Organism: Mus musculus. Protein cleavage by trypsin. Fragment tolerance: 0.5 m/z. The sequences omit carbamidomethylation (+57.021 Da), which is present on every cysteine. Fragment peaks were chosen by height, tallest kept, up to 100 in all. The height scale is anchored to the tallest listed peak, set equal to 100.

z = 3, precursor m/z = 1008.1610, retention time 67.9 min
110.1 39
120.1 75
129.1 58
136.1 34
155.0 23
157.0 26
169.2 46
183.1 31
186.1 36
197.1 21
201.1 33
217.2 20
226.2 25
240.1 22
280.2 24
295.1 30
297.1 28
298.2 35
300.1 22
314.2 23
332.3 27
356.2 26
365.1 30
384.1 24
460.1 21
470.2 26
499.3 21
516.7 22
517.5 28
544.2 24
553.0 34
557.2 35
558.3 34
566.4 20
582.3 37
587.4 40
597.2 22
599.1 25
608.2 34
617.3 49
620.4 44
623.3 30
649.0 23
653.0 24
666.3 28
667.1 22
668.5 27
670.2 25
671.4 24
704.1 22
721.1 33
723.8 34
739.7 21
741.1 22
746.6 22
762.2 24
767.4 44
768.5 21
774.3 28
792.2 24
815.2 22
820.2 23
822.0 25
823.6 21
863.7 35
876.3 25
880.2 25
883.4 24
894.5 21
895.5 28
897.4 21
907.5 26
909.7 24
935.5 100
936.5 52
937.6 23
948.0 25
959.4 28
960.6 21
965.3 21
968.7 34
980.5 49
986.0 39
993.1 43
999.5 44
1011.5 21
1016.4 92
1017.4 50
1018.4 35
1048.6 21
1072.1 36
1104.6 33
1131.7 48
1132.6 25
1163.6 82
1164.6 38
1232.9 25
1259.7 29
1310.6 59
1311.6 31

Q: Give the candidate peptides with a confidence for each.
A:
1. AGGVGGLRVPAPVTMDSFFFGCELSGHTR	99%

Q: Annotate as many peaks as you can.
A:
110.1 → H immonium
120.1 → F immonium
129.1 → b2
186.1 → b3
314.2 → a5
384.1 → b9++
470.2 → y4
516.7 → b12++
557.2 → y5
566.4 → b13++
582.3 → y10++
617.3 → b14++
668.5 → b8
670.2 → y6
767.4 → b9
768.5 → b9 M+1
907.5 → a11 or y25-H2O+++
935.5 → b11
936.5 → b11 M+1
959.4 → y8
960.6 → y8 M+1
1016.4 → y9
1017.4 → y9 M+1
1131.7 → b13
1132.6 → b13 M+1
1163.6 → y10
1164.6 → y10 M+1
1310.6 → y11
1311.6 → y11 M+1

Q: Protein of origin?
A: Nucleoplasmin-3 (Npm3, Q9CPP0), residues 20 to 48.

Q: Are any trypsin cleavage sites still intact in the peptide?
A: Missed after R8; count 1.